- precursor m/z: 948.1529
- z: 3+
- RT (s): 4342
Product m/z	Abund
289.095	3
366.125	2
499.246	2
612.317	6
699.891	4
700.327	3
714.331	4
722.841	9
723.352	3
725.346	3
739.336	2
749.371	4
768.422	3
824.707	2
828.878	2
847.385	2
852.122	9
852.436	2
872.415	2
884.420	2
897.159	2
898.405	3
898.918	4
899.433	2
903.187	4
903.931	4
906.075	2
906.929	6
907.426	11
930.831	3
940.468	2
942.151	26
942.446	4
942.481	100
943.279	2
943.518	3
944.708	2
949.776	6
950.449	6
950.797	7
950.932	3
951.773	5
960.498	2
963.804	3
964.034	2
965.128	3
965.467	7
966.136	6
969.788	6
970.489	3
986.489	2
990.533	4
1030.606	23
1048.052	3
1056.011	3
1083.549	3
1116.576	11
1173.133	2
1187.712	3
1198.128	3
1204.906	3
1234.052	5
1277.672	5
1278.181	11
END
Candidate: QC(cam)PIIHDKWEHPDGVPISAIIFGGR 90%
Modified residues: carbamidomethylation on C2
Monoisotopic mass: 2841.4385 Da
Precursor mass error: -0.6 ppm
Bonds covered: 8 of 24
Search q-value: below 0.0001
Precursor neutral mass: 2841.437 Da
Ion assignments: 289.095 [b2], 612.317 [b5], 699.891 [y14^2+], 714.331 [b11-NH3^2+], 722.841 [b11^2+], 749.371 [b6], 768.422 [y15^2+], 828.878 [b13^2+], 847.385 [b7-NH3], 852.122 [y23^3+], 898.405 [b15-NH3^2+], 906.929 [b15^2+], 907.426 [b15^2+ iso1], 942.151 [parent-H2O^3+], 942.481 [parent-NH3^3+], 1030.606 [y10], 1277.672 [b22^2+], 1278.181 [b22^2+ iso1]

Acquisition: Sampled organism(s): Adineta vaga. Sample conditions: material: whole animal soluble protein extract. Cleaved with trypsin. The mass spectrometer used for acquisition was timsTOF Pro.